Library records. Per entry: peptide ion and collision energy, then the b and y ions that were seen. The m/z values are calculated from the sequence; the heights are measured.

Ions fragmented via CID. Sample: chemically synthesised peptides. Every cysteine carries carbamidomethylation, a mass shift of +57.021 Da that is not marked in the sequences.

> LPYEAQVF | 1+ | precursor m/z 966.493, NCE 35
374.207	3	b3
393.213	1	y3
464.250	1	y4
503.250	12	b4
574.287	16	b5
593.293	1	y5
702.346	46	b6
756.356	8	y6
801.414	100	b7
853.409	4	y7

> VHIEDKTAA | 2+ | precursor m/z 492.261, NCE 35
161.092	1	y2
237.135	28	b2
240.134	1	b4++
262.140	1	y3
297.648	1	b5++
350.219	12	b3
361.695	1	b6++
374.198	1	y7++
390.235	2	y4
412.219	2	b7++
442.727	25	y8++
447.738	100	b8++
479.261	2	b4
505.262	3	y5
594.288	2	b5
634.304	13	y6
722.383	5	b6
747.388	40	y7
823.431	2	b7
884.447	1	y8
894.468	1	b8

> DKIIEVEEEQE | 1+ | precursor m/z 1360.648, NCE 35
405.162	1	y3
470.297	2	b4
534.204	1	y4
599.340	10	b5
663.247	2	y5
698.408	31	b6
762.315	5	y6
827.451	27	b7
891.358	5	y7
956.494	40	b8
1004.442	6	y8
1085.536	85	b9
1117.526	2	y9
1213.595	100	b10
1245.621	28	y10

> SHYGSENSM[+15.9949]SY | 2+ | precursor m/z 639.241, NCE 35
182.081	5	y1
225.098	8	b2
269.113	52	y2
331.132	1	b6++
388.154	8	b7++
388.162	8	b3
416.149	13	y3
431.670	1	b8++
445.183	4	b4
503.181	13	y4
505.188	14	b9++
532.215	12	b5
548.704	62	b10++
595.725	2	y10++
617.224	34	y5
661.258	20	b6
746.266	4	y6
775.301	33	b7
833.298	4	y7
862.333	18	b8
890.320	5	y8
1009.368	100	b9
1053.383	9	y9
1096.400	22	b10
1190.442	1	y10

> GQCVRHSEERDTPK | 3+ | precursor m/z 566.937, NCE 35
186.087	5	b2
244.166	6	y2
301.147	8	b5++
345.213	12	y3
346.118	12	b3
373.196	18	y6++
477.714	20	b8++
481.233	7	y8++
549.762	49	y9++
601.287	5	b5
620.286	4	b10++
677.799	100	b11++
728.323	22	b12++
738.346	5	b6
745.384	4	y6
757.362	58	y12++
874.427	2	y7
954.421	5	b8
961.458	4	y8
1098.517	2	y9

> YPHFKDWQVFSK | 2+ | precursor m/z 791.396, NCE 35
234.145	1	y2
261.123	1	b2
381.213	3	y3
394.690	1	b6++
398.182	1	b3
455.227	1	y7++
480.282	1	y4
519.274	1	y8++
545.251	1	b4
551.759	1	b8++
592.809	3	y9++
601.293	1	b9++
608.340	1	y5
661.338	100	y10++
673.346	1	b5
674.827	1	b10++
709.864	5	y11++
718.343	1	b11++
794.420	1	y6
909.446	4	y7
974.452	1	b7
1037.542	7	y8
1102.510	1	b8
1184.610	5	y9
1201.579	2	b9
1321.669	2	y10
1348.647	1	b10
1418.722	1	y11
1435.679	1	b11

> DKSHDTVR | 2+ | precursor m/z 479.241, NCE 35
175.119	8	y1
244.129	24	b2
274.187	3	y2
292.127	1	b5++
314.164	6	y5++
331.161	6	b3
342.651	9	b6++
357.680	16	y6++
375.235	19	y3
392.185	2	b7++
421.728	100	y7++
468.220	8	b4
490.262	12	y4
583.247	11	b5
627.321	27	y5
684.295	2	b6
714.353	96	y6
783.363	6	b7
842.448	1	y7

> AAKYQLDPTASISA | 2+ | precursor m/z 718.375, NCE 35
271.176	2	b3
290.171	3	y3
377.203	4	y4
434.240	5	b4
444.235	1	b8++
448.240	3	y5
530.277	4	b10++
549.288	3	y6
562.298	12	b5
573.793	19	b11++
630.335	59	b12++
646.341	65	y7
647.338	23	y12++
673.851	100	b13++
675.382	54	b6
682.856	7	y13++
761.368	31	y8
790.409	76	b7
874.452	11	y9
887.462	2	b8
988.510	9	b9
1002.510	5	y10
1059.547	21	b10
1146.579	16	b11
1165.573	10	y11
1259.663	21	b12
1293.668	1	y12
1364.706	1	y13

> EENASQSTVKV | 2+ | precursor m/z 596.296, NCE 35
246.181	75	y2
259.092	8	b2
267.168	1	y5++
331.198	1	y6++
345.250	13	y3
373.135	4	b3
410.232	1	y8++
444.173	9	b4
446.297	22	y4
467.254	14	y9++
531.205	5	b5
533.329	55	y5
537.757	22	b10++
659.263	9	b6
661.388	32	y6
746.295	4	b7
748.420	100	y7
819.457	20	y8
847.343	4	b8
933.500	29	y9
946.411	46	b9
1062.543	1	y10
1074.506	2	b10

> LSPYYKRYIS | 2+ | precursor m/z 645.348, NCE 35
201.123	1	b2
219.134	1	y2
298.176	1	b3
382.197	1	y3
415.232	1	y6++
454.753	1	b7++
461.239	1	b4
496.764	2	y7++
536.285	9	b8++
538.298	4	y4
545.290	100	y8++
588.806	16	y9++
592.827	11	b9++
624.303	2	b5
666.393	4	y5
752.398	1	b6
829.457	7	y6
908.499	1	b7
992.520	2	y7
1071.562	1	b8
1089.573	6	y8
1176.605	1	y9
1184.646	1	b9